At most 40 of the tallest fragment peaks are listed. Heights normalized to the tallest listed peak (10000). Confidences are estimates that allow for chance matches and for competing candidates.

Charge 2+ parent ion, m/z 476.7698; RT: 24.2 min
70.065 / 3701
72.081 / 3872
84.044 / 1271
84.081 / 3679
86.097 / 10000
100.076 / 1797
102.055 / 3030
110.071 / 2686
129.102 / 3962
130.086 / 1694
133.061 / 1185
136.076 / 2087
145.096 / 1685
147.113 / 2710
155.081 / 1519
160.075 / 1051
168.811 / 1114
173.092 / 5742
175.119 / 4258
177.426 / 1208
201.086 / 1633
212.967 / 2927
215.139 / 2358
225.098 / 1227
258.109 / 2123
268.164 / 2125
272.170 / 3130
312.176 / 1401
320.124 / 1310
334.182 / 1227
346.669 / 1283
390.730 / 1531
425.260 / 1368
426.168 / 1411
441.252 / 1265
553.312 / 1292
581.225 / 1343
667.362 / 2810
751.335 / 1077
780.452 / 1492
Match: ATLNQLHR - 0.99
Modified residues: none | Chemical formula: C40H69N15O12 | Theoretical neutral mass: 951.5250 Da | Precursor error: +0.0 ppm | Intensity explained: 48% | Bonds covered: 7 of 7 | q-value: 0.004 | Neutral mass: 951.525 Da | Peptide ends: one end was not made by the enzyme | Order not fixed by the main ion series: none
Labelled peaks: 86.097 imm(L/I), 173.092 b2, 175.119 y1, 667.362 y5, 110.071 imm(H), 215.139 internal-TL, 268.164 b3-H2O, 145.096 a2, 390.730 y6++, 155.081 b2-H2O, 780.452 y6, 312.176 y2, 425.260 y3, 553.312 y4, 84.044 imm(Q-NH3), 441.252 y7++, 334.182 y5++

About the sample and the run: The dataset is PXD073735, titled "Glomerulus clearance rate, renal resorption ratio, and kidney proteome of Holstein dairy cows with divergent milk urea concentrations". The material is from Bos taurus. Peptides were produced with trypsin as the protease. Instrument for these spectra: Q Exactive HF.